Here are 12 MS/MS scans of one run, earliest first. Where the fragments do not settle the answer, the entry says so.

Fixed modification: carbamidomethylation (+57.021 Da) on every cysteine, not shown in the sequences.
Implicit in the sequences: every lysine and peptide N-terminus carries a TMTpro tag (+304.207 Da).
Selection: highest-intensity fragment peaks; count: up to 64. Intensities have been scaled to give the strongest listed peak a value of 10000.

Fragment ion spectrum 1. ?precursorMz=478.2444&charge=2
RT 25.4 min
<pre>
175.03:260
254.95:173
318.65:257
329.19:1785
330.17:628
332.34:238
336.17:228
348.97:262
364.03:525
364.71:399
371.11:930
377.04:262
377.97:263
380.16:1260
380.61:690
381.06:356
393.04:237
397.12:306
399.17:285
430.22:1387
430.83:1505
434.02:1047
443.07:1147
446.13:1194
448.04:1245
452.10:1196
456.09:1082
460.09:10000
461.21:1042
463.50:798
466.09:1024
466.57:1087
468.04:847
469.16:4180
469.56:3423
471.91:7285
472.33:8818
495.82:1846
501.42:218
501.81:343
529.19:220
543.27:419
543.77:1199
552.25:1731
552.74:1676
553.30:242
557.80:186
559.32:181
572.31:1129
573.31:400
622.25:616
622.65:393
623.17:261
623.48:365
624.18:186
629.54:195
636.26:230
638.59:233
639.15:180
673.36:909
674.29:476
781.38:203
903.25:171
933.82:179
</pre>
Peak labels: no assignments
Match: unassigned

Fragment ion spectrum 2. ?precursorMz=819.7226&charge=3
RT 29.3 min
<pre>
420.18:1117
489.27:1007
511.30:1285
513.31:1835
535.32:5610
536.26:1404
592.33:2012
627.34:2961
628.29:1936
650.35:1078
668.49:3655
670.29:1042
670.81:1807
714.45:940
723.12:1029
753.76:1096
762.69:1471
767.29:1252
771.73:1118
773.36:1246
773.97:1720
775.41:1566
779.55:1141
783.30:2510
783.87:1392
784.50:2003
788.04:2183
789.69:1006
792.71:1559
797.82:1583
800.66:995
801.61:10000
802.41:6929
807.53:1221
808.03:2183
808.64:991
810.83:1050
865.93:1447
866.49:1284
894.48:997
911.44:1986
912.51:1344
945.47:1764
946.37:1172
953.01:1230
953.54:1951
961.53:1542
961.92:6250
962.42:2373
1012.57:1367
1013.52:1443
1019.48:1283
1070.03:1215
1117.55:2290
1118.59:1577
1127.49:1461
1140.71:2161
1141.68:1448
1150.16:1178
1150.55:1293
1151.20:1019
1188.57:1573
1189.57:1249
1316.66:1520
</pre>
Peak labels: no assignments
Match: unknown

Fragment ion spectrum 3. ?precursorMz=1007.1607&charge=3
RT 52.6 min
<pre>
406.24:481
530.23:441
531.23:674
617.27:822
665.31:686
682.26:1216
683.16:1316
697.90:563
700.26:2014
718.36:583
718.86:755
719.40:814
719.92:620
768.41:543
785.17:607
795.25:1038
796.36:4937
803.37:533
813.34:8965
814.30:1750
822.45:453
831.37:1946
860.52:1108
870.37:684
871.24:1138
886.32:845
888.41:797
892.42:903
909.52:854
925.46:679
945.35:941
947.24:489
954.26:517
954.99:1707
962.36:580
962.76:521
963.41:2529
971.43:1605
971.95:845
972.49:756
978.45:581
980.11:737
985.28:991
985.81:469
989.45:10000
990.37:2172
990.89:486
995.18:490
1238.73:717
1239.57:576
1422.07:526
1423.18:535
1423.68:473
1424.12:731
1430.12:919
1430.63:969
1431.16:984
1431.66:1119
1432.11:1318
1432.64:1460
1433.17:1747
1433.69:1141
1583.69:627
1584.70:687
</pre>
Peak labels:
- 989.45: y8
- 971.95: y16++
- 796.36: y21+++
- 683.16: b11++
- 813.34: b13++
- 1423.18: b23++
- 892.42: a6
- 990.37: y8 isotope
Match: DGRSLSTGQASLFQYDDEGREVER, probability 50%

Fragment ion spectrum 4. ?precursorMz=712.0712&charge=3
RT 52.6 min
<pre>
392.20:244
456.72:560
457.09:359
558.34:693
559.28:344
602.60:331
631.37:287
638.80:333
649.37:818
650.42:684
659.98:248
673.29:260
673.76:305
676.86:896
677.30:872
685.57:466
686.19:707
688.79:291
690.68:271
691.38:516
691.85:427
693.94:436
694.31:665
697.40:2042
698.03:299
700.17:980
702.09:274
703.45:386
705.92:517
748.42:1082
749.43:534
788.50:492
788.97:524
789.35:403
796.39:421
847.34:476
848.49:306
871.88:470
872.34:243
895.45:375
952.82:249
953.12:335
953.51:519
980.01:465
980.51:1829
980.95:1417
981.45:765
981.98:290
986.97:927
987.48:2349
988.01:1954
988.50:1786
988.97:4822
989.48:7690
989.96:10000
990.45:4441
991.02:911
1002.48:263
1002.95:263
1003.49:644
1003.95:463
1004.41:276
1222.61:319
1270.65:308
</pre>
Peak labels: no assignments
Match: unidentified

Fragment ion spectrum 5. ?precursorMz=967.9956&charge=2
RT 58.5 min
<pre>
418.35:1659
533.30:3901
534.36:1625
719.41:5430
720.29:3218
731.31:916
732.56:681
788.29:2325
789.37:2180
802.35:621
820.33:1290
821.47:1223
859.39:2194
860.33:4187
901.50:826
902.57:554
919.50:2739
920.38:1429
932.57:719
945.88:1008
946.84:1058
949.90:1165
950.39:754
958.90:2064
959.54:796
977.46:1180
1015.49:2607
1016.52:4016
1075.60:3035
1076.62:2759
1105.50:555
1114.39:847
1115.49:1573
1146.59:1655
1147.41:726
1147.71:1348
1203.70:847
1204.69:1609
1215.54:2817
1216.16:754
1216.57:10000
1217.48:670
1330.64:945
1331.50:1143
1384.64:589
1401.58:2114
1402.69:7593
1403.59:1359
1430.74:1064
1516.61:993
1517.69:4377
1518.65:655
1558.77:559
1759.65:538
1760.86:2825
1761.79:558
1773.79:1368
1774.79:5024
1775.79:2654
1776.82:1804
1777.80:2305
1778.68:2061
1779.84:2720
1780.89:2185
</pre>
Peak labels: no assignments
Match: unassigned

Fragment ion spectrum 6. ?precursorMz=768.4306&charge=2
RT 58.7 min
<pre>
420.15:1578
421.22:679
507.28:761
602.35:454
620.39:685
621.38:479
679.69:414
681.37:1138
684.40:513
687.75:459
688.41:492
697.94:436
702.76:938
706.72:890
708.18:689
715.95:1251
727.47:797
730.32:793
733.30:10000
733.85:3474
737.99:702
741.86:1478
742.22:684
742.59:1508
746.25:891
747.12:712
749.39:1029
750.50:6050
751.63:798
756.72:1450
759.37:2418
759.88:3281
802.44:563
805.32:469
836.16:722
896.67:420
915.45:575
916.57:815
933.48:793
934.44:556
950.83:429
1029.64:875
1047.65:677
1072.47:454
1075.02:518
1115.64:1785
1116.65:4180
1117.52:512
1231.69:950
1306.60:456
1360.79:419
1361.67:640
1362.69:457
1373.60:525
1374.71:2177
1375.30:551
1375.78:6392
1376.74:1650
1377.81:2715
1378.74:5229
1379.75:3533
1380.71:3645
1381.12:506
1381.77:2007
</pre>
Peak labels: no assignments
Match: unassigned

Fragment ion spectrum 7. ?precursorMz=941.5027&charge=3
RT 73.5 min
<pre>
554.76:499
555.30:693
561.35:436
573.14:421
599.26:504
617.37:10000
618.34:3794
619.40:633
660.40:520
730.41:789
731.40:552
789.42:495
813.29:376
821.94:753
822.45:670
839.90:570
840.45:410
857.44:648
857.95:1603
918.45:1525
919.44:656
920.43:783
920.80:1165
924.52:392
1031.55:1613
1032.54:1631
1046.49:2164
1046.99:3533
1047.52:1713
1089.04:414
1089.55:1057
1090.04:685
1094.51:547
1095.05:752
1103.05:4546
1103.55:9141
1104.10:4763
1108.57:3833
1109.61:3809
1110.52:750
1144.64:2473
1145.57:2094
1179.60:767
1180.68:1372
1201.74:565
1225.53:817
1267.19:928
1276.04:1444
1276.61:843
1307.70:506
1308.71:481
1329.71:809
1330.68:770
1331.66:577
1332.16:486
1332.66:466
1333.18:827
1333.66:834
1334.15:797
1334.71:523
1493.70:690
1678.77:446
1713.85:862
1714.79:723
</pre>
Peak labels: no assignments
Match: no peptide assigned

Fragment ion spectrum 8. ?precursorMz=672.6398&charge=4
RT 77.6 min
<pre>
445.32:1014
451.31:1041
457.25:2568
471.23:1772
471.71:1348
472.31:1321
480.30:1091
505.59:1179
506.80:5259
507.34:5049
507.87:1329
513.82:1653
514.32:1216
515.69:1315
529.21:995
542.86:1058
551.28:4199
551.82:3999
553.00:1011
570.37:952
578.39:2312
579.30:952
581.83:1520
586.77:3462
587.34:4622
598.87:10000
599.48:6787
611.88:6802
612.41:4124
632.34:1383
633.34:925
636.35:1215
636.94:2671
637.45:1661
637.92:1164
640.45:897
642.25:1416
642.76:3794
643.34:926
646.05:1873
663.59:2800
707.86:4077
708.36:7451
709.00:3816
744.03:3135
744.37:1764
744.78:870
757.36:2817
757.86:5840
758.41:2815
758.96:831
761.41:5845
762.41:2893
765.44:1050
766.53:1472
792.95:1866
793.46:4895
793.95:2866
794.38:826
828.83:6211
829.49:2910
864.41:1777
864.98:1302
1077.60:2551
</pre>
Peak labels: no assignments
Match: no peptide assigned

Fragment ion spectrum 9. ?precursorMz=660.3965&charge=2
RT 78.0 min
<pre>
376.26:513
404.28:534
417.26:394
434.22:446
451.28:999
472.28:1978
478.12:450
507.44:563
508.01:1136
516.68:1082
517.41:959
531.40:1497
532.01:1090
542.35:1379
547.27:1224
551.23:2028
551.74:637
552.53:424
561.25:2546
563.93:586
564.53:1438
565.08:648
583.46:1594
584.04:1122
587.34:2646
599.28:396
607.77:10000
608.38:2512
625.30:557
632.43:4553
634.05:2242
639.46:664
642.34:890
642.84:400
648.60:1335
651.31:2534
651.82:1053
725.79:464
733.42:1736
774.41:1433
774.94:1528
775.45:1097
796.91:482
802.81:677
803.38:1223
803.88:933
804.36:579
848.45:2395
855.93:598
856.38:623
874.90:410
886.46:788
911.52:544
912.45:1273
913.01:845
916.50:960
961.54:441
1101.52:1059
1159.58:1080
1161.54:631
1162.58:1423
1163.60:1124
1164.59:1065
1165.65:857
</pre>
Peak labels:
- 472.28: y4
- 587.34: y5
- 803.38: y7
- 916.50: y8
- 404.28: b1
- 517.41: b2
- 733.42: b4
- 848.45: b5
- 961.54: b6
- 376.26: a1
- 651.31: parent-H2O++
Match: VLTDDLLAR, probability 65%

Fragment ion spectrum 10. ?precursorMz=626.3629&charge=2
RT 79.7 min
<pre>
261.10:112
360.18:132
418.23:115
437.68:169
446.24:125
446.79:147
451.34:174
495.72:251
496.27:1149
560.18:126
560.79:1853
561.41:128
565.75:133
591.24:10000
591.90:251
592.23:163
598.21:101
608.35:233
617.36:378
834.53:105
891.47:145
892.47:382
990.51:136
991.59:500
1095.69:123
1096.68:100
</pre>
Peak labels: no assignments
Match: not identified

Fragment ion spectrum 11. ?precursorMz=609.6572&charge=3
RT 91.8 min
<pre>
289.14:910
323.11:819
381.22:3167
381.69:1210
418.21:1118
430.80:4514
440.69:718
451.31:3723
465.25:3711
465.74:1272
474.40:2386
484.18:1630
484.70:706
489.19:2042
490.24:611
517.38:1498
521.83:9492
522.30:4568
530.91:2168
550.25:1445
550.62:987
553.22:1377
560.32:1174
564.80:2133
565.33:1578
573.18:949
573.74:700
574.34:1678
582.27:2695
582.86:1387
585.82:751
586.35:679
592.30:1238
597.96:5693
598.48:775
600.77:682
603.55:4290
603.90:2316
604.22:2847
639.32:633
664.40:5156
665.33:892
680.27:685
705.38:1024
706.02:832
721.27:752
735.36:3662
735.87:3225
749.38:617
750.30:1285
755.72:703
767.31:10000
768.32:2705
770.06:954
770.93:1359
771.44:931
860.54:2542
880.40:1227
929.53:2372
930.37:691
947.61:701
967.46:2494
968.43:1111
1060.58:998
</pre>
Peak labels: no assignments
Match: none found

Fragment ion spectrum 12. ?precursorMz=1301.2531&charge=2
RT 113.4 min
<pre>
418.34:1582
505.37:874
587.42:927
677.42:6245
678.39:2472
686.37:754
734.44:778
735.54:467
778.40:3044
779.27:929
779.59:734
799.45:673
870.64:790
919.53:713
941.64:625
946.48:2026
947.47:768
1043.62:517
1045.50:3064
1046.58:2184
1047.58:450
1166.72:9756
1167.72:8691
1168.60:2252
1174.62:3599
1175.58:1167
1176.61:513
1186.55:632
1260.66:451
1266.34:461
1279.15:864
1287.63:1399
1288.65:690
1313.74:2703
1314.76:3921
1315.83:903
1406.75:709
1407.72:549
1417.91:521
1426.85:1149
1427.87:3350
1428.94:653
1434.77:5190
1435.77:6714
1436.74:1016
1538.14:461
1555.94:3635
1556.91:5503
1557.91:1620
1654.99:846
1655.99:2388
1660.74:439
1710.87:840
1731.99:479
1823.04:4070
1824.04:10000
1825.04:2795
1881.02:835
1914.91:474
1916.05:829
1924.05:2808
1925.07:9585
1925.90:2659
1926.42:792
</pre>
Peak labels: no assignments
Match: no reliable match

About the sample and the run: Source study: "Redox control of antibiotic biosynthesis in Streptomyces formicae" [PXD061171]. Organism of origin: Streptomyces formicae. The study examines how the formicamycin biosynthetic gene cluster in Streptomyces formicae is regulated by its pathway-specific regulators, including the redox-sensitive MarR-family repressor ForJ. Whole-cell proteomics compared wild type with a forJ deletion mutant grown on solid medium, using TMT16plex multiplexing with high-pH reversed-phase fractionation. Recorded for this sample: material: whole-cell biomass; medium: SFM agar; time: 5 days growth. Digest: trypsin. The fragmentation method was CID, and the measurements were made on Orbitrap Eclipse. Fragment tolerance: 0.5 m/z.